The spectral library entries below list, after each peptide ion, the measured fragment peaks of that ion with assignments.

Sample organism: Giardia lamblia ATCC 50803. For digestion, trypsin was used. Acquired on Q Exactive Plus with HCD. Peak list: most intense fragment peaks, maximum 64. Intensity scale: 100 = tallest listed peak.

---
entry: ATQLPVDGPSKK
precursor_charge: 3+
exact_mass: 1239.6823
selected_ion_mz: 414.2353
masses: [86.097,87.056,88.040,100.076,101.071,102.056,110.072,119.082,120.081,127.051,127.087,129.066,129.102,130.086,133.043,133.061,136.076,143.118,145.097,147.113,155.082,156.077,167.093,169.134,171.114,173.092,173.128,175.119,183.149,185.129,196.145,197.128,201.123,214.155,215.139,219.116,224.139,226.119,230.113,242.150,244.166,251.102,258.660,276.101,283.142,301.147,312.154,312.683,313.189,358.203,375.237,405.230,406.730,470.776,476.232,516.315,532.257,547.285,566.366,631.342,662.307,715.398,730.409,827.462]
heights: [100,5,9,15,23,7,20,6,15,7,9,5,43,15,6,7,46,17,24,24,10,5,8,12,8,18,26,16,7,6,7,20,12,19,6,8,7,5,13,8,6,5,10,7,7,6,7,8,7,11,6,8,8,8,9,19,7,10,5,22,9,8,8,31]
assignment: ["immonium L/I",null,"immonium D",null,"immonium Q",null,null,null,null,null,null,null,"y1-H2O","y1-NH3",null,null,null,null,"a2","y1","b2-H2O",null,null,null,null,"b2",null,null,null,null,null,null,null,null,null,null,null,null,null,null,null,null,"y5++",null,"b3-H2O","b3","internal PVD",null,"internal PSK",null,null,"y8-H2O++",null,"y9++",null,"y5",null,null,null,"y6",null,null,"y7","y8"]
Reliability: 99%

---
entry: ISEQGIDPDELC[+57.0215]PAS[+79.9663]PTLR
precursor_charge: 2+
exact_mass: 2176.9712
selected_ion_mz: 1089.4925
masses: [175.119,201.123,217.082,240.098,258.108,288.202,299.171,312.155,345.141,347.192,382.208,384.151,396.188,397.171,402.162,412.146,414.199,455.215,458.224,486.303,487.246,497.235,498.222,515.246,525.230,543.237,555.328,570.245,600.337,610.321,612.265,628.333,630.273,653.303,658.306,723.414,724.426,725.339,730.273,743.358,821.391,883.447,963.415,964.397,981.420,996.531,1084.484,1094.513,1125.576,1197.554,1205.541,1223.558,1337.652,1339.635,1355.662,1357.594,1417.624,1435.630,1452.680,1532.662,1550.651,1552.676,1622.796,1720.765]
heights: [22,9,7,12,13,7,9,15,20,13,8,8,8,7,15,7,18,10,15,88,10,17,9,40,8,8,8,7,11,11,7,15,14,10,10,74,21,11,8,27,72,26,7,11,17,15,8,13,12,9,8,8,100,22,8,9,11,81,50,7,25,8,15,13]
assignment: ["y1","b2","internal SE","internal EQ-H2O","internal EQ","y2","internal QGI","b3-H2O","internal SEQ",null,null,null,null,null,"internal SEQG",null,"internal QGID","internal PDEL","b4","y4",null,"b5-H2O","b5-NH3","b5",null,null,"y5-H3PO4",null,"a6","b6-H2O",null,"b6",null,"y5",null,"y7-H3PO4",null,"b7-H2O",null,"b7","y7","y8-H3PO4","y8-H2O","y8-NH3","y8","y9-H3PO4","b10","y9","y10-H3PO4","b11","y10-H2O","y10","y12-H3PO4",null,null,"b12","y12-H2O","y12","y13-H3PO4","y13-H2O","y13",null,"y15-H3PO4","y15"]
Reliability: 99%